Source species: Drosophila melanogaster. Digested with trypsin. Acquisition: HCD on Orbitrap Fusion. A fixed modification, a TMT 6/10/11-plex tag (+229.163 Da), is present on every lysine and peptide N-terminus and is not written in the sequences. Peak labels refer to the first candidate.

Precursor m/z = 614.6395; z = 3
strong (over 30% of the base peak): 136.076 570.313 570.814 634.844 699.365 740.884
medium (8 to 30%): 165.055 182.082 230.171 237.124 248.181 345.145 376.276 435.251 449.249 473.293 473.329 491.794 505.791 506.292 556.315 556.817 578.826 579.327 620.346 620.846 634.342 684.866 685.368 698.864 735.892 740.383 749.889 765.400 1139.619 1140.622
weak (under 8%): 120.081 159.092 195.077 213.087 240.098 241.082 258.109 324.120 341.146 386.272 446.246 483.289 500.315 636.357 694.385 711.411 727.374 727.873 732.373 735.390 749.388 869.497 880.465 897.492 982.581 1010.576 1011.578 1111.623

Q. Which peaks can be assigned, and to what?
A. y1 (182.082) | y2 (345.145) | b1 (386.272) | b2 (500.315) | b5 (711.411) | b6 (897.492) | b6(2+) (449.249) | b7 (1010.576) | b7(2+) (505.791) | b8 (1139.619) | b8(2+) (570.313) | b9(2+) (634.342) | b10(2+) (698.864) | b11(2+) (749.388) | b2-17 (483.289) | b5-17 (694.385) | b6-17 (880.465) | b11-18(2+) (740.383) | a6 (869.497) | a7 (982.581) | a8 (1111.623) | internal EQ-18 (240.098) | internal EQ (258.109) | imm(Y) (136.076) | imm(W) (159.092) | intact tag (230.171) | b7(2+)+i (506.292) | b8(2+)+i (570.814) | b9(2+)+i (634.844) | b7+i (1011.578) | b8+i (1140.622)

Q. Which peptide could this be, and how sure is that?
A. RNPGGWLEQETYY (prob. 0.99)